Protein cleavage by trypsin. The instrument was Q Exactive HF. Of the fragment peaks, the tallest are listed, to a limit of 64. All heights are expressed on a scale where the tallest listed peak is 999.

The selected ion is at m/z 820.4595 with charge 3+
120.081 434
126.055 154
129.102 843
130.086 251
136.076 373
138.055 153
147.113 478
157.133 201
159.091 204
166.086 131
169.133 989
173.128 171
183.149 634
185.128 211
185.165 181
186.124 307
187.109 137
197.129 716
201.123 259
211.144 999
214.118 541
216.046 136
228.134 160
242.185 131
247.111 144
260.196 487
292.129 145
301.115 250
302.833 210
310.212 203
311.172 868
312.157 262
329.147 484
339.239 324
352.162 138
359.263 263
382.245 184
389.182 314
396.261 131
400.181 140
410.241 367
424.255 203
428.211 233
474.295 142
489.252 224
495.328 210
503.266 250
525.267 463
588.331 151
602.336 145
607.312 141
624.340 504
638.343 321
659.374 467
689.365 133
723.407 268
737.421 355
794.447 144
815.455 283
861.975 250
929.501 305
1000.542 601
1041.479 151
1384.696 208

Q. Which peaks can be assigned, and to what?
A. 147.113 y1 | 260.196 y2 | 359.263 y3 | 474.295 y4 | 588.331 y5 | 659.374 y6 | 815.455 y8 | 929.501 y9 | 1000.542 y10 | 1384.696 y14 | 861.975 y17++ | 211.144 b2 | 310.212 b3 | 424.255 b4 | 638.343 b6 | 737.421 b7 | 129.102 y1-H2O | 130.086 y1-NH3 | 242.185 y2-H2O | 183.149 a2 | 396.261 a4 | 228.134 int GVA | 301.115 int AND | 311.172 int PVN | 329.147 int NVD | 339.239 int PIK | 400.181 int VAND | 410.241 int PVNV | 428.211 int VNVD | 525.267 int PVNVD | 624.340 int PIKGNN

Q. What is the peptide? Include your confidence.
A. IPVNVDVPIKGNNVANGVANDVLK, probability 0.99

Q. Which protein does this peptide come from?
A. Uncharacterized protein (AFUA_4G09310, Q4WPH8, Aspergillus fumigatus), residues 173 to 196.

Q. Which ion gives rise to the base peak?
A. The signal at m/z 211.144 is annotated b2: the first 2 residues (IP), charge 1+.

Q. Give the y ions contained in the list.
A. y1, y2, y3, y4, y5, y6, y8, y9, y10, y14 and y17.

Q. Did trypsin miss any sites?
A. Yes: after K10 (1 in all).